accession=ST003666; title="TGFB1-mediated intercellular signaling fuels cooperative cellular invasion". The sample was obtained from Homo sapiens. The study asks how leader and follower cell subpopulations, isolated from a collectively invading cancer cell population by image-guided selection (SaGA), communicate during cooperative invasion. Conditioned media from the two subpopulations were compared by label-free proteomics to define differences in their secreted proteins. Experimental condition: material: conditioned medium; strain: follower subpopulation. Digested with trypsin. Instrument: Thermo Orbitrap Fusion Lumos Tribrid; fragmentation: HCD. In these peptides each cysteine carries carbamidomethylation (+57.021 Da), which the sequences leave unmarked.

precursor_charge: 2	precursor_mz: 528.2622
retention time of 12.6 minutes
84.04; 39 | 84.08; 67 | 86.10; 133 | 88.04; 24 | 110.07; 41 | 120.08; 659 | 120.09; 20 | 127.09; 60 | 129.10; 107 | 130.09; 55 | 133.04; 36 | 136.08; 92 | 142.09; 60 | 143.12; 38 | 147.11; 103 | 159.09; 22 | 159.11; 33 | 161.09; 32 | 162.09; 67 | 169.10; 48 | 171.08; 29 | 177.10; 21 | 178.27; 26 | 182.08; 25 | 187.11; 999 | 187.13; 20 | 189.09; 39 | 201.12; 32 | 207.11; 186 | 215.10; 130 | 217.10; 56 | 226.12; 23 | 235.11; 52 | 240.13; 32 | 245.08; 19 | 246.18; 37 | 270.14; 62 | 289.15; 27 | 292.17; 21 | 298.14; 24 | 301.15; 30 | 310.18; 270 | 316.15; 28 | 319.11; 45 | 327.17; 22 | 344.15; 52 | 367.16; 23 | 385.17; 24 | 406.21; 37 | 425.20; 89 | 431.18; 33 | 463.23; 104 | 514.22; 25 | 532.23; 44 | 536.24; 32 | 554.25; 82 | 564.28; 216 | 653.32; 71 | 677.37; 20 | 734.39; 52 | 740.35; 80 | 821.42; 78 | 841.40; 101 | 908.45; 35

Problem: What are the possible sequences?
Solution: FSSGITGCVK
Confidence in the match: 0.99
Alternatives: none found

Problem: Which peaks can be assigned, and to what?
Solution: {"84.08": "imm. K-NH3", "86.10": "imm. L/I", "120.08": "imm. F", "129.10": "y1-H2O+", "130.09": "y1-NH3+", "133.04": "imm. C(cam)", "147.11": "y1+", "207.11": "a2+", "217.10": "b2-H2O+", "235.11": "b2+", "246.18": "y2+", "319.11": "internal TGC", "406.21": "y3+", "463.23": "y4+", "564.28": "y5+", "677.37": "y6+", "734.39": "y7+", "821.42": "y8+", "908.45": "y9+"}

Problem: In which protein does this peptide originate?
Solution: Basement membrane-specific heparan sulfate proteoglycan core protein (HSPG2, P98160), residues 4348 to 4357.

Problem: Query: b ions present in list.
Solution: b2.

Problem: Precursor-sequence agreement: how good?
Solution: m/z (calc) = 528.2631; error = -1.8 ppm.

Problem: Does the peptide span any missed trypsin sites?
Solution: No, none.